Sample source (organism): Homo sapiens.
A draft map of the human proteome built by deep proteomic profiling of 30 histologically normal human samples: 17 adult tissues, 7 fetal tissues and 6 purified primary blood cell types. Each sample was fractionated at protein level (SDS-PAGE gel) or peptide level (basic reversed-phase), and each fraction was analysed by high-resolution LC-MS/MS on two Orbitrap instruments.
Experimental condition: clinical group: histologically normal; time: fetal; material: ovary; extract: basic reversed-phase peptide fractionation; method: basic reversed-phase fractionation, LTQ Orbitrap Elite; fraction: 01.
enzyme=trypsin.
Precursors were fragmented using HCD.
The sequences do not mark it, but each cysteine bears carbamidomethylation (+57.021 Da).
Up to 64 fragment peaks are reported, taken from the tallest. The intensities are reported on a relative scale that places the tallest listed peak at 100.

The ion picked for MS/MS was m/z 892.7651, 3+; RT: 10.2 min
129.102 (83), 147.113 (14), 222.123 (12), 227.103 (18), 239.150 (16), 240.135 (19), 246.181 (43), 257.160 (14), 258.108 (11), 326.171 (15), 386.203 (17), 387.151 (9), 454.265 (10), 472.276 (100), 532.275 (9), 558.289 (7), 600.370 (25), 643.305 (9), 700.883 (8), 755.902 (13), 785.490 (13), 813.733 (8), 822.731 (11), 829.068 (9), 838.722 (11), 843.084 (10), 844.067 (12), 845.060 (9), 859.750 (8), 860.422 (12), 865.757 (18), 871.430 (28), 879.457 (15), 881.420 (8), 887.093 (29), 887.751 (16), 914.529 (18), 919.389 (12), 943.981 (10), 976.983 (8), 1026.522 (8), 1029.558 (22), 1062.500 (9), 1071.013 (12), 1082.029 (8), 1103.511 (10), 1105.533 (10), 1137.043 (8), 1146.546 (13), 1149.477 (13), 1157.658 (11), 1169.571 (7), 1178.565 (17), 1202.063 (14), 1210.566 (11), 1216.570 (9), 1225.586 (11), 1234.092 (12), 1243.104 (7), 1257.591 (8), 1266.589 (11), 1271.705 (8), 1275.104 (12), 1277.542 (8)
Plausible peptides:
#1 KQEEQM[Oxidation]ETEQQNKDEGKKPEVK (99%)
PTMs: oxidation on M6 | Mass error: +1.0 ppm | Protein: PC4 and SFRS1-interacting protein (PSIP1, O75475) | Position in protein: 317-338
Identified fragments: 147.11 -> y1, 246.18 -> y2, 472.28 -> y4, 600.37 -> y5, 785.49 -> y7, 914.53 -> y8, 1029.56 -> y9, 1157.66 -> y10, 1271.71 -> y11, 879.46 -> y15^2, 943.98 -> y16^2, 1210.57 -> y20^2, 257.16 -> b2, 386.20 -> b3, 643.31 -> b5, 919.39 -> b7, 1149.48 -> b9, 1277.54 -> b10, 129.10 -> y1-H2O, 454.27 -> y4-H2O, 755.90 -> y13-NH3^2, 1137.04 -> y19-H2O^2, 1178.57 -> y20-CH4SO^2, 1202.06 -> y20-NH3^2, 239.15 -> b2-H2O, 240.14 -> b2-NH3, 871.43 -> prec-CH4SO^3, 887.09 -> prec-NH3^3, 227.10 -> internal PE, 258.11 -> internal QE, 326.17 -> internal PEV, 387.15 -> internal QEE